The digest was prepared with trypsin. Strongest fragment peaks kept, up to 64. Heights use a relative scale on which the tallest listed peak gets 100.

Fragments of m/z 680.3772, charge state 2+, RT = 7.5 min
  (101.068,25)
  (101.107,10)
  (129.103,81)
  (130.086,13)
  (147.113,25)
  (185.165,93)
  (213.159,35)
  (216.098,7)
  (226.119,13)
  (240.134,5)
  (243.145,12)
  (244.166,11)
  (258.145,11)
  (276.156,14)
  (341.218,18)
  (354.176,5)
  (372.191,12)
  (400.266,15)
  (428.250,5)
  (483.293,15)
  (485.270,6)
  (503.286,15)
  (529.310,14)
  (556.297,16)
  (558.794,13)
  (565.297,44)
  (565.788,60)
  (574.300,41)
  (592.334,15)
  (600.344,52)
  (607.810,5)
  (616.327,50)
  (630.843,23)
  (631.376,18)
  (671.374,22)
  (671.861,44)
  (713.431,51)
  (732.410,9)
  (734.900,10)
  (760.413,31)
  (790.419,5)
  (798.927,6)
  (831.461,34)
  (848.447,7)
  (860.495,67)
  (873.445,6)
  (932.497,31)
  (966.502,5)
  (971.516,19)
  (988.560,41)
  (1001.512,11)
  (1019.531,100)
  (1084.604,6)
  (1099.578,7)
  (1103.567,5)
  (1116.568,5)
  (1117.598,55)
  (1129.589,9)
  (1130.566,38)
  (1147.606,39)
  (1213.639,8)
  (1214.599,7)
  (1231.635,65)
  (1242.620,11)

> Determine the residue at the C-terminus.
Lysine [K].

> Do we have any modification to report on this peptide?
No, none to report.

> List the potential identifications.
- KNEQFIAERPK, 90%

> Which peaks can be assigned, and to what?
147.113: y1 +K; 244.166: y2 +P; 400.266: y3 +R; 529.310: y4 +E; 600.344: y5 +A; 713.431: y6 +I; 860.495: y7 +F; 988.560: y8 +Q; 1117.598: y9 +E; 1231.635: y10 +N; 616.327: y10^2+; 243.145: b2 +KN; 372.191: b3 +E; 1116.568: b9; 558.794: b9^2+; 1213.639: b10 +P; 129.103: y1-H2O; 130.086: y1-NH3; 1099.578: y9-H2O; 1214.599: y10-NH3; 607.810: y10-NH3^2+; 226.119: b2-NH3; 354.176: b3-H2O; 101.107: a1; 671.374: precursor-H2O^2+; 671.861: precursor-NH3^2+
Likely co-fragmented peptide: VIQSTAEKNIEK [z=2] - 213.159: b2; 276.156: y2; 341.218: b3; 428.250: b4; 503.286: y4; 631.376: y5; 831.461: y7; 971.516: b9; 1019.531: y9; 1084.604: b10